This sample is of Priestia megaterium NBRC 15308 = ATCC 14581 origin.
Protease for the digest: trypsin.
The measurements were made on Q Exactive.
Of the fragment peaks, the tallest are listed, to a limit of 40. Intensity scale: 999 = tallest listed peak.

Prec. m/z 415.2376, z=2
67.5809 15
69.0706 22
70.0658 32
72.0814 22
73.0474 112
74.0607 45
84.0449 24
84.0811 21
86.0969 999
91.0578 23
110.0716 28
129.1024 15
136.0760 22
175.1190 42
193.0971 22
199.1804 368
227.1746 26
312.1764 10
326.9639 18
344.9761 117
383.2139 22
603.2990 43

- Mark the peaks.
  Imm-L/I: 86.0969
a2: 199.1804
y5: 603.2990
y1: 175.1190
Imm-H: 110.0716
b2: 227.1746
Imm-Y: 136.0760
y3: 383.2139
y2: 312.1764

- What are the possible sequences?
  #1 LIGYAHR	very strong, 98%